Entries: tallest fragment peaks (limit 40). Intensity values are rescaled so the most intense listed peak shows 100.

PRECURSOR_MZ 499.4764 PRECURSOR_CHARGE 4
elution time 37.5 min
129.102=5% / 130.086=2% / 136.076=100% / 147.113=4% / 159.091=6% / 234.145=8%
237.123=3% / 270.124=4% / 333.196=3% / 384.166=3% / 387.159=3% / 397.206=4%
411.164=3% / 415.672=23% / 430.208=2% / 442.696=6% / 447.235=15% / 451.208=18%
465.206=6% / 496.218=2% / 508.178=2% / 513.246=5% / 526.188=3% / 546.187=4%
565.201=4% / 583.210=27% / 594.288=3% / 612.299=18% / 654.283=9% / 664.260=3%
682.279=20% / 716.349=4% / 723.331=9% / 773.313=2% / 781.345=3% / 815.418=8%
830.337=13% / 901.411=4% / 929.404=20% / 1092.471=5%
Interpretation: C[Pyro-carbamidomethyl]HAGHLNGVYYQGGTYSK
Chance of being right: 70%
Neutral mass: 1993.876 Da
Ion assignments:
- 147.113: y1 +K
- 234.145: y2 +S
- 397.206: y3 +Y
- 612.299: y6 +GGT
- 546.187: b5
- 773.313: b7 +LN
- 387.159: b7^2+
- 830.337: b8 +G
- 415.672: b8^2+
- 929.404: b9 +V
- 465.206: b9^2+
- 1092.471: b10 +Y
- 129.102: y1-H2O
- 130.086: y1-NH3
- 594.288: y6-H2O
- 723.331: y7-NH3
- 716.349: y13-H2O^2+
- 901.411: a9
- 136.076: imm Y

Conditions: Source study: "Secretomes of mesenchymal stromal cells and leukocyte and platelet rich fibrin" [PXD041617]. The analysed material came from Homo sapiens. Sample conditions: material: L-PRF conditioned medium; extract: conditioned medium, 3 kDa ultrafiltration. The protease here was trypsin. Which instrument and fragmentation? LTQ Orbitrap Elite and HCD.